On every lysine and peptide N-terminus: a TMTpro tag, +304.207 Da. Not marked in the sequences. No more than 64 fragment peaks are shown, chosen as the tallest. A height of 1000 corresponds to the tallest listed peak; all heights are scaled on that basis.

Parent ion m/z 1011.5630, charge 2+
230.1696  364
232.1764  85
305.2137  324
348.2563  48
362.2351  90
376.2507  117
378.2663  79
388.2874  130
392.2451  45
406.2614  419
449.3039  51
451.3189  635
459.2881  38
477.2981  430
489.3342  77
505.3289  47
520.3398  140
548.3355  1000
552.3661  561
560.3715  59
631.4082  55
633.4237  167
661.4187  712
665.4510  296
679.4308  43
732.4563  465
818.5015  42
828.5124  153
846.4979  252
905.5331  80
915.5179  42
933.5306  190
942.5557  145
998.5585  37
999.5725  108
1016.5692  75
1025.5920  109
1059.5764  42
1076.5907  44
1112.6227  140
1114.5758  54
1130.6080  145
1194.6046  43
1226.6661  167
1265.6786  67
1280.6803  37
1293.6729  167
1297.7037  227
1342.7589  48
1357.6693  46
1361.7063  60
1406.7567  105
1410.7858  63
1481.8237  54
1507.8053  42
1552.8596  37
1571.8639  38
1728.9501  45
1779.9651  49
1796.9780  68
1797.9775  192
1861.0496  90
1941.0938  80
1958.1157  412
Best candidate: TAAIANSM(ox)NYLTK
Estimated probability: 0.99
Elemental formula: C76[13C]14H150N18[15N]4O27S
Theoretical neutral mass: 2021.1113 Da
Backbone bonds with an ion: 12 of 12
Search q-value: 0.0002
From protein: UDP-glucose:glycoprotein glucosyltransferase 1 (Uggt1, Q6P5E4)
Location: 732-744
Neutral mass: 2021.111 Da
Fragment annotation: y1 = 451.3189 | y2 = 552.3661 | y3 = 665.4510 | y4 = 828.5124 | y5 = 942.5557 | y9 = 1361.7063 | b1 = 406.2614 | b2 = 477.2981 | b3 = 548.3355 | b4 = 661.4187 | b5 = 732.4563 | b6 = 846.4979 | b7 = 933.5306 | b9 = 1194.6046 | b10 = 1357.6693 | y6-CH4SO = 1025.5920 | y7-CH4SO = 1112.6227 | y8-CH4SO = 1226.6661 | y9-CH4SO = 1297.7037 | y10-CH4SO = 1410.7858 | y11-CH4SO = 1481.8237 | y12-CH4SO = 1552.8596 | b2-H2O = 459.2881 | b7-H2O = 915.5179 | b8-CH4SO = 1016.5692 | b9-CH4SO = 1130.6080 | b10-CH4SO = 1293.6729 | b11-CH4SO = 1406.7567 | b12-CH4SO = 1507.8053 | a1 = 378.2663 | a2 = 449.3039 | a3 = 520.3398 | a4 = 633.4237 | a6 = 818.5015 | a7 = 905.5331 | intact tag = 305.2137

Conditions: Sample species: Mus musculus. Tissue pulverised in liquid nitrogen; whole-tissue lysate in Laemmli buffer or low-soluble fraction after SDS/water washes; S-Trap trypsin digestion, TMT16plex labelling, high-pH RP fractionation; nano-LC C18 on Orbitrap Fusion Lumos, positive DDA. Recorded for this sample: strain: C57BL/6J; genotype: wild type; mixed in run: ages 6, 15, 24 and 30 months. The proteins underwent trypsin digestion. Spectra from Orbitrap Fusion Lumos.